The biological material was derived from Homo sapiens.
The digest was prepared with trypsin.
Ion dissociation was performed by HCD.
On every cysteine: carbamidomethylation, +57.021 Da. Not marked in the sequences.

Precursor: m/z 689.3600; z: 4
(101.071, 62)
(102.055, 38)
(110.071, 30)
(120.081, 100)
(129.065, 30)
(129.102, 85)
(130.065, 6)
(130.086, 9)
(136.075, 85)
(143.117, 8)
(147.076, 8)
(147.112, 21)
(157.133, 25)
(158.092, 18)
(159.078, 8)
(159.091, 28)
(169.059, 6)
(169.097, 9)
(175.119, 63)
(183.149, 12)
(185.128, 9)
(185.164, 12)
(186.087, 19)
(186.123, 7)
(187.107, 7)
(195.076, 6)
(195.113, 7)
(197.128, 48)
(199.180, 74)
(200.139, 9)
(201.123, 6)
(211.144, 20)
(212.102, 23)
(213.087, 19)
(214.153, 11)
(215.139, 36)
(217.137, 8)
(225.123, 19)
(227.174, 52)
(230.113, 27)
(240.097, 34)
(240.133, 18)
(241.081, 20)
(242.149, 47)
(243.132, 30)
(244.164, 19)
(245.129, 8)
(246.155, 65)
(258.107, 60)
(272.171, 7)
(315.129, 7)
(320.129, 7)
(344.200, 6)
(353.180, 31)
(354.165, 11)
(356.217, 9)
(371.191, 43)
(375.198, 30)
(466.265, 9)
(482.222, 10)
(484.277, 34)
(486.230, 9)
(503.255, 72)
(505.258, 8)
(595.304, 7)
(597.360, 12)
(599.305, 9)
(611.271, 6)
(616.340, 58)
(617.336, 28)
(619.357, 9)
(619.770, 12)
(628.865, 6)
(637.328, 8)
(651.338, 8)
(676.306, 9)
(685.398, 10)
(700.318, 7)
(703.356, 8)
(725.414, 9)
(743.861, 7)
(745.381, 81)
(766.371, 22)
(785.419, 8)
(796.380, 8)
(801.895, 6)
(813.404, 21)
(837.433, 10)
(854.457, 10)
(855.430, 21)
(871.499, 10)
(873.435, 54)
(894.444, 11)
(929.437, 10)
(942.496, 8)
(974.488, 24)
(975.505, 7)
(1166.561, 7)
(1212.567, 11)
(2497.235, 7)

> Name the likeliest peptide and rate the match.
LLEQLQEIGQEKEQ[Deamidated]LTQELQEAR - probable; LLEQLQEIGQ[Deamidated]EKEQLTQELQEAR - unlikely

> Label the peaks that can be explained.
{"101.071": "imm Q", "102.055": "imm E", "158.092": "y1-NH3", "175.119": "y1", "199.180": "a2", "227.174": "b2", "246.155": "y2", "315.129": "GQE internal", "353.180": "LEQ-H2O internal", "356.217": "b3", "371.191": "LEQ internal", "375.198": "y3", "466.265": "b4-H2O", "484.277": "b4", "486.230": "y4-NH3", "503.255": "y4", "597.360": "b5", "616.340": "y5", "725.414": "b6", "745.381": "y6", "801.895": "y13 2+", "837.433": "b7-NH3", "854.457": "b7", "855.430": "y7-H2O", "873.435": "y7", "894.444": "y15 2+", "974.488": "y8"}